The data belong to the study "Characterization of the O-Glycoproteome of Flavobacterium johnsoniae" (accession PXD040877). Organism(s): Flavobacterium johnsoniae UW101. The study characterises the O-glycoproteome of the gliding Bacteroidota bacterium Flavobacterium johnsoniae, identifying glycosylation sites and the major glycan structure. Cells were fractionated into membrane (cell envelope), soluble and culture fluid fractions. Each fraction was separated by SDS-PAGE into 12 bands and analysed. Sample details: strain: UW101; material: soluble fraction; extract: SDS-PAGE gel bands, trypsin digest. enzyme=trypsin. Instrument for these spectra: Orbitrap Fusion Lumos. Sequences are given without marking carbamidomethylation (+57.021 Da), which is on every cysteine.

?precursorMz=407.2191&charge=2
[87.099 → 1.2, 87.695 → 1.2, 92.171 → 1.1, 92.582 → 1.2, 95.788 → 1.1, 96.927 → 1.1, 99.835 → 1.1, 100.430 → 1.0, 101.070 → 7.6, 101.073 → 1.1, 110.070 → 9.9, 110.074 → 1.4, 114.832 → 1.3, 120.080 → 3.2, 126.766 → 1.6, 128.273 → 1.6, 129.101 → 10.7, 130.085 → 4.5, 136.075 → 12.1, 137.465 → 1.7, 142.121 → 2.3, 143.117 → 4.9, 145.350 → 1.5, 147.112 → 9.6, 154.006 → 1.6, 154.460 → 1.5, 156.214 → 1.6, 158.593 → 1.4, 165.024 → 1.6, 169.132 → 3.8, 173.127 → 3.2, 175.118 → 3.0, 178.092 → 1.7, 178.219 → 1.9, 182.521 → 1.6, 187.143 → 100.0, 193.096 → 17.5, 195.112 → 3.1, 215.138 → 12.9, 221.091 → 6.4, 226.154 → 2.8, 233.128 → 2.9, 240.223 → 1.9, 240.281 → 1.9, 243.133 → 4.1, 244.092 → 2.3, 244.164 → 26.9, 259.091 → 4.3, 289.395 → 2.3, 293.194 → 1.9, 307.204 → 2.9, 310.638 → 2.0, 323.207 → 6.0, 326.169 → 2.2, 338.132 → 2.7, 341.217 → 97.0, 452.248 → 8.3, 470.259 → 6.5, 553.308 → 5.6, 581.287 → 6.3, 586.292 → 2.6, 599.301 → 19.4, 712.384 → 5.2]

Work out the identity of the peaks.
y1 = 147.112, y2 = 244.164, y3 = 341.217, y4 = 470.259, y5 = 599.301, y6 = 712.384, b2 = 215.138, y1-H2O = 129.101, y1-NH3 = 130.085, y2-H2O = 226.154, y3-H2O = 323.207, y4-H2O = 452.248, y5-H2O = 581.287, b3-H2O = 326.169, a2 = 187.143, int. PP = 195.112, int. LE = 243.133, int. EE = 259.091

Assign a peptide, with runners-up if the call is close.
TLEEPPK (prob. 99%)

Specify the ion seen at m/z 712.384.
The ion at m/z 712.384 is y6, corresponding to the last 6 residues (LEEPPK), charge 1+.

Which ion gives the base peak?
The peak at m/z 187.143 is assigned to a2, which represents the first 2 residues (TL), charge 1+, minus CO.

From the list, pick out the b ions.
b2.